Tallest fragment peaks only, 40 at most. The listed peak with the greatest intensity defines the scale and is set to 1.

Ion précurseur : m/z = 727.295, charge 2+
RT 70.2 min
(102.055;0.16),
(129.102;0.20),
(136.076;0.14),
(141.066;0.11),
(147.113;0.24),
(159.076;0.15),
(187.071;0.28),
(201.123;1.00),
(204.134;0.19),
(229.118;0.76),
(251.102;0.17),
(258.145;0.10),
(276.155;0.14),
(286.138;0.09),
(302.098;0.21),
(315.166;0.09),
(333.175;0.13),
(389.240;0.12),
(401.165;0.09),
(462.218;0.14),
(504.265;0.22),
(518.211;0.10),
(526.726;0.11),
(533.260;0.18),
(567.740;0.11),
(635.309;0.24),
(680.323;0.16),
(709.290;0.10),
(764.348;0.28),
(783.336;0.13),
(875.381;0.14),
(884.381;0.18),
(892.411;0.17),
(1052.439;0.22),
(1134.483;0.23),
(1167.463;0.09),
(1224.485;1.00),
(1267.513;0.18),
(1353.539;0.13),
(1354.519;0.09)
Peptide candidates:
1. VEGDC[Carbamidomethyl]QEMDLEK with an M+1 precursor (90%)
Formula: C57H93N15O25S2; Calculated monoisotopic mass: 1451.5908 Da; Cleavages seen: 11 of 11; Species: Homo sapiens; Order not shown by the fragments: none
Annotation:
(102.055;0.16) [immonium E],
(129.102;0.20) [y1-H2O+],
(136.076;0.14) [unassigned],
(141.066;0.11) [unassigned],
(147.113;0.24) [y1+],
(159.076;0.15) [int EG-CO],
(187.071;0.28) [int EG],
(201.123;1.00) [a2+],
(204.134;0.19) [unassigned],
(229.118;0.76) [b2+],
(251.102;0.17) [unassigned],
(258.145;0.10) [a3+],
(276.155;0.14) [y2+],
(286.138;0.09) [b3+],
(302.098;0.21) [int EGD],
(315.166;0.09) [unassigned],
(333.175;0.13) [unassigned],
(389.240;0.12) [y3+],
(401.165;0.09) [b4+],
(462.218;0.14) [unassigned],
(504.265;0.22) [y4+],
(518.211;0.10) [y8-NH3++],
(526.726;0.11) [y8++],
(533.260;0.18) [unassigned],
(567.740;0.11) [unassigned],
(635.309;0.24) [y5+],
(680.323;0.16) [unassigned],
(709.290;0.10) [unassigned],
(764.348;0.28) [y6+],
(783.336;0.13) [unassigned],
(875.381;0.14) [y7-NH3+],
(884.381;0.18) [unassigned],
(892.411;0.17) [y7+],
(1052.439;0.22) [y8+],
(1134.483;0.23) [unassigned],
(1167.463;0.09) [y9+],
(1224.485;1.00) [y10+],
(1267.513;0.18) [unassigned],
(1353.539;0.13) [y11+],
(1354.519;0.09) [unassigned]

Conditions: Sample organism: Homo sapiens. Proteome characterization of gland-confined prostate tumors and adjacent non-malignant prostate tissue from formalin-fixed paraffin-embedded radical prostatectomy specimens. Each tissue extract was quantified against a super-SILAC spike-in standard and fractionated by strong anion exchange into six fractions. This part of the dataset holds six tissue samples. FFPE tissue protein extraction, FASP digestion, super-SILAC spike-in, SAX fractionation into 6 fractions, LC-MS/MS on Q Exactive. The protein sample was treated with trypsin for digestion. MS/MS fragmentation: HCD.